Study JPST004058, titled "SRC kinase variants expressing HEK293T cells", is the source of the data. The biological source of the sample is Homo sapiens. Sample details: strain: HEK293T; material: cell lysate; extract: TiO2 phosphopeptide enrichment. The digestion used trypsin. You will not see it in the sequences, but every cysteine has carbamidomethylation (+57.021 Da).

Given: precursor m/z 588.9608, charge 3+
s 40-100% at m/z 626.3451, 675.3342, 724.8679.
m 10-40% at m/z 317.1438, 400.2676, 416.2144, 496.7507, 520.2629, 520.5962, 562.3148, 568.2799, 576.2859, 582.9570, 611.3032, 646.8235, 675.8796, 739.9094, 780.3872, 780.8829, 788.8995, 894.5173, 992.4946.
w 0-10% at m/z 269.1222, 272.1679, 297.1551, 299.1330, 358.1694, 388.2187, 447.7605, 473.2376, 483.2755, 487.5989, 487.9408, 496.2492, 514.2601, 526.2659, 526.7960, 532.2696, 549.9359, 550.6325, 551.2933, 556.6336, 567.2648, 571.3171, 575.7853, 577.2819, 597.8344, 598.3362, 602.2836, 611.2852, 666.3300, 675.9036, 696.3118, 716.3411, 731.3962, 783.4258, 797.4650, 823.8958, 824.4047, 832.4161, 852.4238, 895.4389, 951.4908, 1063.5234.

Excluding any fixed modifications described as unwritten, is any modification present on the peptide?
Yes, this peptide carries phosphorylation on S14.

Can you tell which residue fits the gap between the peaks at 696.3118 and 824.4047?
It works out to 128.0929, which fits lysine (K) (residue mass 128.0950).

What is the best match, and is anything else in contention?
TSQVGAASAPAKES[Phospho]PRK
ID confidence: 99%

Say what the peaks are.
675.3342	y13++
724.8679	y14++
626.3451	y13-H3PO4++
611.3032	y11++
675.8796	y14-H3PO4++
788.8995	y15++
400.2676	y3
496.7507	y8++
992.4946	y8
780.8829	y15-NH3++ 13C
646.8235	y12++
739.9094	y15-H3PO4++
416.2144	b4
894.5173	y8-H3PO4
780.3872	y15-NH3++
562.3148	y11-H3PO4++
576.2859	y10++ 13C
317.1438	b3
582.9570	parent-H2O+++
526.2659	b6-H2O
575.7853	y10++
598.3362	y5-H3PO4
597.8344	y12-H3PO4++
388.2187	a4
832.4161	y16++
532.2696	y9++
447.7605	y8-H3PO4++
526.7960	y10-H3PO4++
824.4047	y6
299.1330	b3-H2O
852.4238	b10-H2O
666.3300	y13-H2O++
783.4258	y16-H3PO4++
1063.5234	y9
895.4389	y7
696.3118	y5
797.4650	y7-H3PO4
567.2648	y4
473.2376	b5
823.8958	y16-NH3++